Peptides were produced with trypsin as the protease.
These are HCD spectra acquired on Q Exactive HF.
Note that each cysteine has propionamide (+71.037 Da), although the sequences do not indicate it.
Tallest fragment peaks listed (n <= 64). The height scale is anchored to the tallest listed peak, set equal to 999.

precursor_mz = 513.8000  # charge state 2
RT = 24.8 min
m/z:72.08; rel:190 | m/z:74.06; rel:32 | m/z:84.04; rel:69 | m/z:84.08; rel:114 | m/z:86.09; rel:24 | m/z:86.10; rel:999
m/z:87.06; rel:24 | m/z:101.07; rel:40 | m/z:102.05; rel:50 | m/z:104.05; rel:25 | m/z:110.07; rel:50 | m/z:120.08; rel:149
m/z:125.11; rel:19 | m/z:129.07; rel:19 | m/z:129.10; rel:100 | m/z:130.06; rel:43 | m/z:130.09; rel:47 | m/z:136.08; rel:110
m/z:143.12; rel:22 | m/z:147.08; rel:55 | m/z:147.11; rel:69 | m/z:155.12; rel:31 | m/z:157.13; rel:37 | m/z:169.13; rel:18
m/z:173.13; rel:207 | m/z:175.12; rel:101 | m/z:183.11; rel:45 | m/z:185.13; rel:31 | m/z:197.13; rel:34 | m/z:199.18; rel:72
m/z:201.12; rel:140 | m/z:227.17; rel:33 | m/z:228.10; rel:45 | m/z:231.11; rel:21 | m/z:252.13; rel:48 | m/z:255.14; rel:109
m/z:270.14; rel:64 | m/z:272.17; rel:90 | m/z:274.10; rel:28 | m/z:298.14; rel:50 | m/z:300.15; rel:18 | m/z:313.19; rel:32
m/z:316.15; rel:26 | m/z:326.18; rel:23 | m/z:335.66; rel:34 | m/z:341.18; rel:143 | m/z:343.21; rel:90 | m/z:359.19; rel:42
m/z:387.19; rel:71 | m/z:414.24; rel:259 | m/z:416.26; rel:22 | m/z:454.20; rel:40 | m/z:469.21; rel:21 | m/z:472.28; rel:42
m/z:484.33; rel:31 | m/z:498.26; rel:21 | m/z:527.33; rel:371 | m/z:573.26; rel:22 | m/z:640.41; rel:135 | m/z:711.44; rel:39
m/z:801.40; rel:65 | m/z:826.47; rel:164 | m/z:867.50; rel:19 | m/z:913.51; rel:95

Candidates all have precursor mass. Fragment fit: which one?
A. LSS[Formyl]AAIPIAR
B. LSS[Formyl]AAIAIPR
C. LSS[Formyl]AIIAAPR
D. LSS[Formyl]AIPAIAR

Candidate C. The counts of b and y ions that match are 8 for A, 9 for B, 12 for C and 9 for D.

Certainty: strong, 90%
What each peak is: 175.12 = y1 | 272.17 = y2 | 343.21 = y3 | 414.24 = y4 | 527.33 = y5 | 640.41 = y6 | 711.44 = y7 | 826.47 = y8 | 913.51 = y9 | 201.12 = b2 | 316.15 = b3 | 387.19 = b4 | 255.14 = y2-NH3 | 326.18 = y3-NH3 | 183.11 = b2-H2O | 298.14 = b3-H2O | 173.13 = a2 | 359.19 = a4 | 157.13 = internal AI-CO | 185.13 = internal AI | 199.18 = internal II-CO | 227.17 = internal II | 274.10 = internal SS[Formyl]A | 300.15 = internal S[Formyl]AI | 86.10 = imm(L/I)